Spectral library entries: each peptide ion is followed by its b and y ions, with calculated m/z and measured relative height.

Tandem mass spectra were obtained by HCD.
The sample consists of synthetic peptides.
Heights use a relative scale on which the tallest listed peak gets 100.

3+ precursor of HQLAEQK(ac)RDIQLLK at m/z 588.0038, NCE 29
[147.113,30%] <y1>
[260.197,16%] <y2>
[266.125,34%] <b2>
[290.148,2%] <b5²⁺>
[373.281,6%] <y3>
[379.209,3%] <b3>
[450.246,2%] <b4>
[574.794,16%] <b9²⁺>
[579.289,3%] <b5>
[592.362,8%] <y9²⁺>
[614.424,3%] <y5>
[631.336,21%] <b10²⁺>
[656.883,3%] <y10²⁺>
[692.401,26%] <y11²⁺>
[695.365,100%] <b11²⁺>
[748.943,94%] <y12²⁺>
[751.907,75%] <b12²⁺>
[808.449,18%] <b13²⁺>
[812.973,79%] <y13²⁺>

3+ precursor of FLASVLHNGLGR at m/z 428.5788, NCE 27
[175.119,3%] <y1>
[232.140,2%] <y2>
[261.160,16%] <b2>
[327.178,26%] <y6²⁺>
[332.197,1%] <b3>
[383.720,23%] <y7²⁺>
[384.724,2%] <b7²⁺>
[402.246,10%] <y4>
[433.254,10%] <y8²⁺>
[476.770,27%] <y9²⁺>
[512.288,100%] <y10²⁺>
[516.289,33%] <y5>
[518.297,1%] <b5>
[568.830,19%] <y11²⁺>
[653.348,47%] <y6>
[766.432,22%] <y7>
[768.440,2%] <b7>
[865.500,3%] <y8>
[952.532,3%] <y9>

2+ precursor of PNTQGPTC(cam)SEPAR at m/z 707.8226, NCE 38
[175.119,20%] <y1>
[212.103,55%] <b2>
[246.156,2%] <y2>
[313.151,24%] <b3>
[343.209,45%] <y3>
[441.209,3%] <b4>
[459.211,5%] <y8²⁺>
[472.251,7%] <y4>
[559.283,15%] <y5>
[719.314,13%] <y6>
[820.362,9%] <y7>
[917.415,47%] <y8>
[974.436,100%] <y9>
[1102.495,21%] <y10>
[1203.542,27%] <y11>
[1317.585,10%] <y12>

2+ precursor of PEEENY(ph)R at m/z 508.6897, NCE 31
[175.119,16%] <y1>
[227.103,57%] <b2>
[356.145,18%] <b3>
[532.192,27%] <y3>
[661.234,32%] <y4>
[790.277,100%] <y5>
[919.319,85%] <y6>

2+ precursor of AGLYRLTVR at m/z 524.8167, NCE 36
[129.066,9%] <b2>
[175.119,100%] <y1>
[242.150,18%] <b3>
[274.187,9%] <y2>
[322.714,3%] <y5²⁺>
[375.235,17%] <y3>
[404.245,10%] <y6²⁺>
[460.787,2%] <y7²⁺>
[488.319,47%] <y4>
[561.314,15%] <b5>
[674.398,7%] <b6>
[775.446,28%] <b7>
[874.515,28%] <b8>

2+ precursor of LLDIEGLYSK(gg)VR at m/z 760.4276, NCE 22
[175.119,18%] <y1>
[227.175,14%] <b2>
[274.187,14%] <y2>
[342.202,44%] <b3>
[455.286,15%] <b4>
[516.325,19%] <y3>
[584.329,30%] <b5>
[589.830,6%] <y9²⁺>
[603.357,41%] <y4>
[641.350,21%] <b6>
[647.344,47%] <y10²⁺>
[703.886,21%] <y11²⁺>
[754.435,34%] <b7>
[766.421,86%] <y5>
[879.505,18%] <y6>
[917.498,18%] <b8>
[936.526,100%] <y7>
[1004.530,11%] <b9>
[1065.569,75%] <y8>
[1178.653,16%] <y9>
[1246.668,9%] <b10>
[1293.680,28%] <y10>
[1345.736,12%] <b11>

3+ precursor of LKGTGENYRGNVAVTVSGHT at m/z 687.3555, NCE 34
[120.066,8%] <y1>
[242.186,41%] <b2>
[257.124,75%] <y2>
[299.208,13%] <b3>
[314.146,36%] <y3>
[401.178,60%] <y4>
[500.246,26%] <y5>
[595.799,5%] <b11²⁺>
[601.294,42%] <y6>
[645.333,8%] <b12²⁺>
[680.852,20%] <y13²⁺>
[700.362,16%] <y7>
[730.386,10%] <b14²⁺>
[737.873,9%] <y14²⁺>
[771.400,14%] <y8>
[780.910,7%] <b15²⁺>
[802.395,5%] <y15²⁺>
[830.906,18%] <y16²⁺>
[881.429,15%] <y17²⁺>
[902.471,5%] <b18²⁺>
[909.940,100%] <y18²⁺>
[973.988,7%] <y19²⁺>
[1190.591,21%] <b11>

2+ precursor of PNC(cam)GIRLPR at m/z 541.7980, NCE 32
[175.119,83%] <y1>
[212.103,56%] <b2>
[272.172,100%] <y2>
[356.235,12%] <y6²⁺>
[372.134,23%] <b3>
[385.256,35%] <y3>
[406.216,5%] <b7²⁺>
[429.155,11%] <b4>
[436.250,23%] <y7²⁺>
[493.272,36%] <y8²⁺>
[698.340,24%] <b6>
[711.462,9%] <y6>
[811.424,21%] <b7>
[871.493,12%] <y7>
[908.477,24%] <b8>
[985.536,8%] <y8>

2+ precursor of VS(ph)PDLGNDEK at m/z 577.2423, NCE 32
[147.113,15%] <y1>
[267.074,38%] <b2>
[276.155,40%] <y2>
[391.182,10%] <y3>
[444.209,32%] <y8²⁺>
[479.154,3%] <b4>
[505.225,15%] <y4>
[562.247,100%] <y5>
[675.331,81%] <y6>
[790.358,81%] <y7>
[887.411,64%] <y8>
[1054.409,2%] <y9>

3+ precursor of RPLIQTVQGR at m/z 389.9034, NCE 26
[175.119,11%] <y1>
[180.603,2%] <y3²⁺>
[230.137,4%] <y4²⁺>
[232.140,21%] <y2>
[254.161,15%] <b2>
[304.698,7%] <b5²⁺>
[355.221,6%] <b6²⁺>
[360.199,100%] <y3>
[367.245,90%] <b3>
[459.267,43%] <y4>
[480.329,75%] <b4>
[560.315,75%] <y5>
[608.388,27%] <b5>
[688.374,14%] <y6>
[709.436,21%] <b6>
[808.504,2%] <b7>

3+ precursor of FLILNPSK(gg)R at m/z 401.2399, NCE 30
[175.119,9%] <y1>
[261.160,43%] <b2>
[301.174,46%] <y4²⁺>
[358.196,5%] <y5²⁺>
[374.244,17%] <b3>
[417.257,17%] <y2>
[504.289,25%] <y3>
[601.342,100%] <y4>
[715.385,49%] <y5>
[828.469,19%] <y6>

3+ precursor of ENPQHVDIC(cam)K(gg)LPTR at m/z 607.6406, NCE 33
[175.119,13%] <y1>
[187.113,3%] <y3²⁺>
[244.093,13%] <b2>
[276.167,4%] <y2>
[373.219,100%] <y3>
[444.740,10%] <y6²⁺>
[486.303,49%] <y4>
[501.282,6%] <y7²⁺>
[608.329,20%] <y9²⁺>
[676.859,34%] <y10²⁺>
[705.331,5%] <b6>
[728.441,31%] <y5>
[789.414,47%] <y12²⁺>
[820.358,8%] <b7>
[888.472,34%] <y6>
[933.442,6%] <b8>
[1001.556,12%] <y7>
[1093.473,5%] <b9>
[1116.583,34%] <y8>
[1215.651,15%] <y9>
[1352.710,10%] <y10>

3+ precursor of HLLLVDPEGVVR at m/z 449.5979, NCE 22
[175.119,2%] <y1>
[251.150,12%] <b2>
[274.187,3%] <y2>
[288.697,2%] <b5²⁺>
[328.690,100%] <y6²⁺>
[364.234,11%] <b3>
[373.256,3%] <y3>
[386.203,10%] <y7²⁺>
[394.737,4%] <b7²⁺>
[430.277,41%] <y4>
[477.318,37%] <b4>
[559.320,16%] <y5>
[576.387,23%] <b5>
[656.373,37%] <y6>
[691.414,53%] <b6>
[771.400,6%] <y7>
[788.466,1%] <b7>

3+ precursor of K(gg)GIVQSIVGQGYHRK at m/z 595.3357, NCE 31
[147.113,9%] <y1>
[220.640,3%] <y3²⁺>
[300.167,10%] <b2>
[302.172,2%] <y4²⁺>
[303.214,8%] <y2>
[320.692,4%] <b5²⁺>
[330.682,10%] <y5²⁺>
[364.208,8%] <b6²⁺>
[394.712,5%] <y6²⁺>
[413.251,31%] <b3>
[420.751,4%] <b7²⁺>
[423.222,31%] <y7²⁺>
[440.273,14%] <y3>
[470.285,2%] <b8²⁺>
[472.757,32%] <y8²⁺>
[512.319,19%] <b4>
[529.299,7%] <y9²⁺>
[562.825,1%] <b10²⁺>
[572.815,20%] <y10²⁺>
[603.336,10%] <y4>
[636.844,29%] <y11²⁺>
[640.378,15%] <b5>
[660.358,40%] <y5>
[686.378,62%] <y12²⁺>
[727.410,51%] <b6>
[742.920,35%] <y13²⁺>
[771.431,64%] <y14²⁺>
[788.416,20%] <y6>
[819.447,3%] <b14²⁺>
[840.494,29%] <b7>
[845.438,100%] <y7>
[939.562,5%] <b8>
[944.506,53%] <y8>
[996.584,3%] <b9>
[1057.590,5%] <y9>
[1144.622,11%] <y10>
[1272.681,3%] <y11>